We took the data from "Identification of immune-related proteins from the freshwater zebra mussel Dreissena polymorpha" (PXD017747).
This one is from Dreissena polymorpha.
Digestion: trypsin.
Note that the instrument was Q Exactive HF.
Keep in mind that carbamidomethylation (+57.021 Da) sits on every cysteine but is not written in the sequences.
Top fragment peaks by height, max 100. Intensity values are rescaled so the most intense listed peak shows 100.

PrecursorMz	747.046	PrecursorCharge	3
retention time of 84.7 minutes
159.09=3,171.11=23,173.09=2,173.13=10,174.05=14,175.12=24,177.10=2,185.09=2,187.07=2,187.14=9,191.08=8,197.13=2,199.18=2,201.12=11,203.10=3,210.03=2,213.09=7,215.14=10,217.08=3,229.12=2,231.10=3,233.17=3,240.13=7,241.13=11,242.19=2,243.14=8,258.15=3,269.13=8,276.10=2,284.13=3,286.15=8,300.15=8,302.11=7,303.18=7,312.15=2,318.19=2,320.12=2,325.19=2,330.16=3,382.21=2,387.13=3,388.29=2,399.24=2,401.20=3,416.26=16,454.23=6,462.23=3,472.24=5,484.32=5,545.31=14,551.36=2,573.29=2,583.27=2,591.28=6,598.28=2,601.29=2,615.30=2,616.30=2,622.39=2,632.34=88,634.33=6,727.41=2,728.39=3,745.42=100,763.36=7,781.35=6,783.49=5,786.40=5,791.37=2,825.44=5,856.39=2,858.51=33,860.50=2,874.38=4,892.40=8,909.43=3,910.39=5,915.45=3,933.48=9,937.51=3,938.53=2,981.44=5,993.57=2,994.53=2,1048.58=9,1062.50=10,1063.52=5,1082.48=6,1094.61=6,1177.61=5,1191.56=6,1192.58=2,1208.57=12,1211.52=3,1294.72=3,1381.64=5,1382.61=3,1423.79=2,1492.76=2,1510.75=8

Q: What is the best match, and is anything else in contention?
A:
  GLETAEKGFEEW(kyn)LLSELQR (confidence 0.90)

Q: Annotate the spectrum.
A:
159.09,immonium W
171.11,b2
173.09,int(TA)
173.13,int(LS-CO)
175.12,y1
201.12,int(LS)
203.10,int(ET-CO)
213.09,int(ET-H2O)
215.14,int(LE-CO)
217.08,int(SE)
231.10,int(ET)
240.13,int(EK-H2O)
243.14,int(LE)
258.15,int(EK)
286.15,y2-NH3
300.15,b3
302.11,int(EW(kyn)-H2O)
303.18,y2
312.15,int(LSE-H2O)
320.12,int(EW(kyn))
330.16,int(LSE)
399.24,y3-NH3
401.20,b4
416.26,y3
454.23,b5-H2O
462.23,int(EKGF)
472.24,b5
545.31,y4
573.29,a6
583.27,b6-H2O
601.29,b6
615.30,y5-NH3
632.34,y5
727.41,y6-H2O
728.39,y6-NH3
745.42,y6
786.40,b8
858.51,y7
915.45,b9-H2O
933.48,b9
1048.58,y8
1062.50,b10
1177.61,y9
1191.56,b11
1381.64,b12
1492.76,y12-H2O
1510.75,y12